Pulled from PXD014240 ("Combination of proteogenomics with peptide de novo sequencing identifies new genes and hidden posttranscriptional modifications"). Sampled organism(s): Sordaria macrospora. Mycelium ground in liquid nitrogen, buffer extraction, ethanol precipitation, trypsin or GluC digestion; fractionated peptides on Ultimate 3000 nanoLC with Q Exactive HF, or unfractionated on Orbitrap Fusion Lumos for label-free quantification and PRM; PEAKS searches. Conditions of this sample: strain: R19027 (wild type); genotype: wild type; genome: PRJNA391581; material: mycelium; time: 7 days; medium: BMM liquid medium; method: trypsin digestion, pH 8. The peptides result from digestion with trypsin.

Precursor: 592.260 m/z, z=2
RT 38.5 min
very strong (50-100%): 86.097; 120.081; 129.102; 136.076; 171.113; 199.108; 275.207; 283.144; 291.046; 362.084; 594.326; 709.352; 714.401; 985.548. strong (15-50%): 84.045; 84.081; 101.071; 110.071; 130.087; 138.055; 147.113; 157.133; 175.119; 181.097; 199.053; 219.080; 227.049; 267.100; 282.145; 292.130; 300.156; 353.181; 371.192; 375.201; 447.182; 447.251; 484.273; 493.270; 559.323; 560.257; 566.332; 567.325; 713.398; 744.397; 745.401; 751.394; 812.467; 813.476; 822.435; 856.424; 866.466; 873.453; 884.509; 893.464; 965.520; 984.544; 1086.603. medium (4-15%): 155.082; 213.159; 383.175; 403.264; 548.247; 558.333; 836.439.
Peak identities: [(147.11, "y1"), (275.21, "y2"), (447.25, "y4"), (594.33, "y5"), (709.35, "y6"), (822.44, "y7"), (893.46, "y8"), (291.05, "b2"), (362.08, "b3"), (129.10, "y1-H2O"), (130.09, "y1-NH3"), (227.05, "b2-CH4SO"), (560.26, "p-CH4SO²⁺"), (300.16, "internal AID"), (84.08, "K-NH3 immonium"), (86.10, "L/I immonium"), (120.08, "F immonium")]
Peptide call: C(+39.99)M(+15.99)AIDFGDKK
P(correct): 90%
Runners-up: nothing close
Calculated mass: 1182.5049 Da; Cleavages seen: 7 of 9; Observed mass: 1182.505 Da; Stretches of unproven order: C1-M2, G7-D8